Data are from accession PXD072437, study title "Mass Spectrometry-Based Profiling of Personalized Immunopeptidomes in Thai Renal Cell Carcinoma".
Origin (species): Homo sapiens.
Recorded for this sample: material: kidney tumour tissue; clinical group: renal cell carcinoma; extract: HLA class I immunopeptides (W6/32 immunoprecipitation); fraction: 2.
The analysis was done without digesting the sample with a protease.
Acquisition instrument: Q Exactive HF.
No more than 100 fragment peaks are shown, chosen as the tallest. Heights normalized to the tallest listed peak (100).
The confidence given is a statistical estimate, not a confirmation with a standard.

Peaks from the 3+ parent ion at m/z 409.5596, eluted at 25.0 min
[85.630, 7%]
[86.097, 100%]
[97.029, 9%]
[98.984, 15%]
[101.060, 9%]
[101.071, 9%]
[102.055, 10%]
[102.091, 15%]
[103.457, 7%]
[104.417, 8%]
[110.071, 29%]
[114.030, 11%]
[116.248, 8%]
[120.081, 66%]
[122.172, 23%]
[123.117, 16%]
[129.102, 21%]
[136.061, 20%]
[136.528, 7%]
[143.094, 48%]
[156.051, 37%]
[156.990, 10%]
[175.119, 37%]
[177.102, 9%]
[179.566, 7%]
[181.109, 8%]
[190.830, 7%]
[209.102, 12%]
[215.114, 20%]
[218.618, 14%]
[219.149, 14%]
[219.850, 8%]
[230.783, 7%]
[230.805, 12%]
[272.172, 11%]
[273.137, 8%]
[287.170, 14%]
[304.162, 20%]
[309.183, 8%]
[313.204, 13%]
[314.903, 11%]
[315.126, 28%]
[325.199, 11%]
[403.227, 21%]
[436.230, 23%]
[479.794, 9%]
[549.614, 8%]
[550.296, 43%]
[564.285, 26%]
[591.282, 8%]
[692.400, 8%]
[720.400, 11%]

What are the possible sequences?
HAVQAGIFVER
ID confidence: confident

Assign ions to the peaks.
86.097	Imm-L/I
101.071	Imm-Q
102.055	Imm-E
110.071	Imm-H
120.081	Imm-F
175.119	y1
181.109	a2
209.102	b2
218.618	b4^2
304.162	y2
403.227	y3
436.230	b4
550.296	y4
564.285	b6
720.400	y6

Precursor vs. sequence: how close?
A theoretical m/z of 409.5595 puts the error at +0.2 ppm.

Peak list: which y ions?
y1, y2, y3, y4 and y6.

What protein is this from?
Dual specificity calcium/calmodulin-dependent 3',5'-cyclic nucleotide phosphodiesterase 1A (PDE1A, P54750), residues 123 to 133; it is shared, with other genes numbering 2.